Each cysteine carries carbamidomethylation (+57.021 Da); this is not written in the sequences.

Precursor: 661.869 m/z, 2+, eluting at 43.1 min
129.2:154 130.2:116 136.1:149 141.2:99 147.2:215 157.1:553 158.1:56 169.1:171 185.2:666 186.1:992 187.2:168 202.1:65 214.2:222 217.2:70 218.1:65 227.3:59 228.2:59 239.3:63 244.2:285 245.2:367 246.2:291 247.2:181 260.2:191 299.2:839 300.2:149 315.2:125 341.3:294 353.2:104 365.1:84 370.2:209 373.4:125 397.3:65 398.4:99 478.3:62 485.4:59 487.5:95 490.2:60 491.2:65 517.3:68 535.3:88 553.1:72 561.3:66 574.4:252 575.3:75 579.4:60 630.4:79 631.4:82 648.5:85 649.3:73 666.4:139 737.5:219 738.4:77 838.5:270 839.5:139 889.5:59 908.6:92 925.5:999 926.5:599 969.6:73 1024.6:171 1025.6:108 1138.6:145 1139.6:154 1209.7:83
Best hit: unidentified

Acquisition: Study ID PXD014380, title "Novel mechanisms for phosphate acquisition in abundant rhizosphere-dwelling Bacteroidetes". Material from Flavobacterium sp. 316 was analysed. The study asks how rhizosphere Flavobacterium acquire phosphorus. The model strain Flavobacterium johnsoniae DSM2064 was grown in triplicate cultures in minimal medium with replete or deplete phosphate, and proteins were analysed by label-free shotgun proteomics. The sample: strain: DSM2064 (UW101); treatment: phosphate replete; dose: 1.4 mM KH2PO4; medium: Minimal A medium with glucose. Digested with trypsin. The spectra were recorded on Orbitrap Fusion ETD. Fragment masses are of low resolution, good to about 0.5 m/z.